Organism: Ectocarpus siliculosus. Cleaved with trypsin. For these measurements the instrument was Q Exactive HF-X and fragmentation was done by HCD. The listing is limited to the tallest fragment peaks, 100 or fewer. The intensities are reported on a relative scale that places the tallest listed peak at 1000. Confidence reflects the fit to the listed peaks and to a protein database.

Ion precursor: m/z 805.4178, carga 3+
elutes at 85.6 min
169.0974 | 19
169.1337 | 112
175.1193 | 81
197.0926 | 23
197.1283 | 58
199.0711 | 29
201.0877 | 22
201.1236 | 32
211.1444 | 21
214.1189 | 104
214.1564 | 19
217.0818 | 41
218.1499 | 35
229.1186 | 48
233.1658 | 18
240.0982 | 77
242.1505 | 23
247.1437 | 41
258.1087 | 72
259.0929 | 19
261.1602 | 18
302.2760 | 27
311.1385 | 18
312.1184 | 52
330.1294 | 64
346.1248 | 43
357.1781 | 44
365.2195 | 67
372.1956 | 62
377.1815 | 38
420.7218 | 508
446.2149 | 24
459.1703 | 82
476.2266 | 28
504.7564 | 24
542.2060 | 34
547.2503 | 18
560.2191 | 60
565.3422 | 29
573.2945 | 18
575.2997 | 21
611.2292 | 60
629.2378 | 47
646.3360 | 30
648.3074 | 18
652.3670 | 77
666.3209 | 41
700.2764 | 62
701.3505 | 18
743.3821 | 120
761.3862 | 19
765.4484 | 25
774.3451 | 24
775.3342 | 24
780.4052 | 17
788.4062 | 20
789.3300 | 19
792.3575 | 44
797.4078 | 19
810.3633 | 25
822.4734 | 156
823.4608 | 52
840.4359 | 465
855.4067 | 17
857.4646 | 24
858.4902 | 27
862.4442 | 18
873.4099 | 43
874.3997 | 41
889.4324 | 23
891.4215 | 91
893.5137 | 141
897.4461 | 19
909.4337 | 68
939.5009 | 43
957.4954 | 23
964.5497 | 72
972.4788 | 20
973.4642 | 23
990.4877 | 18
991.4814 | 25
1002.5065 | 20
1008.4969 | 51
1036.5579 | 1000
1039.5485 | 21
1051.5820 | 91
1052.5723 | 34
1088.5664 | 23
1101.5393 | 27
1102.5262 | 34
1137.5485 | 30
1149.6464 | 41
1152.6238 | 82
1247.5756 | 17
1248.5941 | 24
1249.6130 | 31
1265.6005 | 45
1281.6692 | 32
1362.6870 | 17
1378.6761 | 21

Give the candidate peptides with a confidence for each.
VNYSTTGSVVEQLPVPPAVWDR (prob. 99%)

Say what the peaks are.
175.1193 is y1, 476.2266 is y3, 575.2997 is y4, 646.3360 is y5, 743.3821 is y6, 372.1956 is y6(2+), 840.4359 is y7, 420.7218 is y7(2+), 939.5009 is y8, 1036.5579 is y9, 1149.6464 is y10, 214.1189 is b2, 377.1815 is b3, 810.3633 is b8, 909.4337 is b9, 1008.4969 is b10, 1137.5485 is b11, 1265.6005 is b12, 1378.6761 is b13, 197.0926 is b2-NH3, 547.2503 is b5-H2O, 648.3074 is b6-H2O, 792.3575 is b8-H2O, 891.4215 is b9-H2O, 990.4877 is b10-H2O, 991.4814 is b10-NH3, 1247.5756 is b12-H2O, 169.0974 is int PA, 169.1337 is int PV-CO, 197.1283 is int PV, 201.1236 is int VE-CO, 211.1444 is int LP, 214.1564 is int QL-CO, 229.1186 is int VE, 240.0982 is int EQ-H2O, 242.1505 is int QL, 258.1087 is int EQ, 357.1781 is int VEQ, 365.2195 is int VPPA, 666.3209 is int PPAVWD

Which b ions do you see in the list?
b2, b3, b8, b9, b10, b11, b12 and b13.

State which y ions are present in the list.
y1, y3, y4, y5, y6, y7, y8, y9 and y10.